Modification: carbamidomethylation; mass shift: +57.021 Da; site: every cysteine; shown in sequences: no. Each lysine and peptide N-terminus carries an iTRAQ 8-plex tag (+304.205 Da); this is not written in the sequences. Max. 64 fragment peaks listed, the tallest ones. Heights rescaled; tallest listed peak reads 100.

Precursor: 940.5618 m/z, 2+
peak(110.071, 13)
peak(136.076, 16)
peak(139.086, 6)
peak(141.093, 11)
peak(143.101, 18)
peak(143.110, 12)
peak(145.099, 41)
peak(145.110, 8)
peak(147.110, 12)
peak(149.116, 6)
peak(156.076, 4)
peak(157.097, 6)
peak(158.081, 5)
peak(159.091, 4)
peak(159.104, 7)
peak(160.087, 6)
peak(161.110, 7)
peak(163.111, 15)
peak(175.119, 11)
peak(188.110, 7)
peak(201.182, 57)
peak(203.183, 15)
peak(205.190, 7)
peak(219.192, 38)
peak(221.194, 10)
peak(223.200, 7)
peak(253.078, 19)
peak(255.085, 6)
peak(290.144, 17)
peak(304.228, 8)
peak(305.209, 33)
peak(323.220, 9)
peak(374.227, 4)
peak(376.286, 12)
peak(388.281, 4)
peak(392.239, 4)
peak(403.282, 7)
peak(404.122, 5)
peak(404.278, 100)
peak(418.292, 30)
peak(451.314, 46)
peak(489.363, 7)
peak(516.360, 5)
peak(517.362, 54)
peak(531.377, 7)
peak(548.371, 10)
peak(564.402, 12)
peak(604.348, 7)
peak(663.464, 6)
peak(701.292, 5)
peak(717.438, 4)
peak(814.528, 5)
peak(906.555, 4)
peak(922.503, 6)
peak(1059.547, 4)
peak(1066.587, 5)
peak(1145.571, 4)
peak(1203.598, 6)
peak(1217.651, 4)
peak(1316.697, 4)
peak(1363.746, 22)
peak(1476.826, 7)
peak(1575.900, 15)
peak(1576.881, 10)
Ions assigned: 451.314 y1, 564.402 y2, 663.464 y3, 906.555 y5, 1066.587 y6, 1363.746 y9, 1476.826 y10, 404.278 b1, 517.362 b2, 814.528 b5, 1217.651 b8, 1316.697 b9, 376.286 a1, 489.363 a2, 404.122 int CNE, 701.292 int PSICNE, 305.209 intact tag
Candidate: VLPSICNEVLK [secure]
Monoisotopic mass: 1879.1062 Da; Explained intensity: 38%; Cleavages seen: 7 of 10; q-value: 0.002; Protein's organism: Penaeus vannamei; Observed mass: 1879.109 Da; Residues whose order the peaks leave open: P3-I5, N7-E8

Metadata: The biological material was derived from Penaeus vannamei. Recorded for this sample: material: hepatopancreas; treatment: white spot syndrome virus infection; time: 12 h post infection. Proteins were proteolysed with trypsin. MS used: Q Exactive HF.